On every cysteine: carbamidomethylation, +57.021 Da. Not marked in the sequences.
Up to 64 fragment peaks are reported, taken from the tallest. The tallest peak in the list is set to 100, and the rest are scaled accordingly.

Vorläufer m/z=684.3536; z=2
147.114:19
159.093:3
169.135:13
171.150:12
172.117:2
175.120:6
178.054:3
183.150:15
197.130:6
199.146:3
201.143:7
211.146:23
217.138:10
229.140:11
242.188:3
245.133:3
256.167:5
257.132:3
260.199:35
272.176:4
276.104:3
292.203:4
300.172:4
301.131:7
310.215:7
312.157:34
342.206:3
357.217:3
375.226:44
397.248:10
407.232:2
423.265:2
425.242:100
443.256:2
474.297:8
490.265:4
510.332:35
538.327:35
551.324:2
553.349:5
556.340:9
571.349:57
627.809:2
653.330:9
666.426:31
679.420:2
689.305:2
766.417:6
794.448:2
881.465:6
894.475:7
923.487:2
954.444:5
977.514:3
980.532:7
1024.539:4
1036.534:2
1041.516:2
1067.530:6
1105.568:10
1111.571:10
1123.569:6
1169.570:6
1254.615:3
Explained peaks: 175.120 [y1], 490.265 [y4], 653.330 [y5], 766.417 [y6], 894.475 [y7], 1041.516 [y8], 1169.570 [y10], 199.146 [b2], 256.167 [b3], 977.514 [y8-CH4SO], 1105.568 [y10-CH4SO], 171.150 [a2]
Rank 1: VVGAM[Oxidation]QLYSVER (confidence 90%)
PTMs: oxidation on M5; Monoisotopic mass: 1366.6915 Da; Cleavages seen: 8 of 11; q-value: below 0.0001; Protein match: Clathrin heavy chain (100233163, B7XFU6); Residues: 183-194; Protein's organism: Bombyx mori; Measured neutral mass: 1366.693 Da

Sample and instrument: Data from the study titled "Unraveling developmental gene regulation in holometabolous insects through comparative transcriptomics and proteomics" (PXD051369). Organism of origin: Bombyx mori. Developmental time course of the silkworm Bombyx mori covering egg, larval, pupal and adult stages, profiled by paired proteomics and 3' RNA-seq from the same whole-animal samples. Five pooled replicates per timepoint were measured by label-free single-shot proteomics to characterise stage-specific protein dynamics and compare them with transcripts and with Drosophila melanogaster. Recorded for this sample: material: whole animal; time: egg, freshly laid (white); stage: egg. The peptides come from proteins digested with trypsin. The instrument in this experiment was Orbitrap Exploris 480; ions were fragmented by HCD.